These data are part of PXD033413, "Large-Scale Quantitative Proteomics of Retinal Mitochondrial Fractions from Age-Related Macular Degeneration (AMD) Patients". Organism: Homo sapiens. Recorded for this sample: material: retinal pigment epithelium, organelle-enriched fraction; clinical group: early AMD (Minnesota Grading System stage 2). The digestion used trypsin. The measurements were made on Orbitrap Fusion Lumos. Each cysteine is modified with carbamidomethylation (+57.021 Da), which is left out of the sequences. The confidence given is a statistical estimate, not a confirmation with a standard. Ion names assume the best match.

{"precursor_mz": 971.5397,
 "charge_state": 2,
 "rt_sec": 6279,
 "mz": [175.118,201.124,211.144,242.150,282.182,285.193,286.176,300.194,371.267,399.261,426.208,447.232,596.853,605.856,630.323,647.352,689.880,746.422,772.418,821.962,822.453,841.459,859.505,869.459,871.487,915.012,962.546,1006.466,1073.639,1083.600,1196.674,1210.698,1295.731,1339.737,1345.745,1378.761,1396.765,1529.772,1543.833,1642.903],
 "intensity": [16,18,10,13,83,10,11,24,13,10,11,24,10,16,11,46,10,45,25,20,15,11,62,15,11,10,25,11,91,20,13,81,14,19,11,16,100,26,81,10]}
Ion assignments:
y1	175.118
y4	447.232
y6	647.352
y7	746.422
y8	859.505
y10	1073.639
y11	1210.698
y11²⁺	605.856
y12	1339.737
y14	1543.833
y14²⁺	772.418
y15	1642.903
y15²⁺	821.962
y16²⁺	871.487
y17²⁺	915.012
b2	201.124
b3	300.194
b4	399.261
b8	869.459
b10	1083.600
b11	1196.674
b12	1295.731
y6-NH3	630.323
y11-H2O²⁺	596.853
y13-H2O²⁺	689.880
b3-H2O	282.182
b13-H2O	1378.761
a4	371.267
a8	841.459
precursor-H2O²⁺	962.546
internal SVV	286.176
Best match: LSVVFGEHTLLVTVSGQR
Certainty: 0.99
Modifications: none | Elemental formula: C87H144N24O26 | Error: -1.8 ppm | Matched intensity: 81% | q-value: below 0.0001 | Protein match: Ragulator complex protein LAMTOR4 (LAMTOR4, Q0VGL1) | Residues: 66-83 | Species: Homo sapiens | Observed mass: 1941.065 Da | Residues whose order the peaks leave open: F5-G6, T9-L10, T13-V14, S15-Q17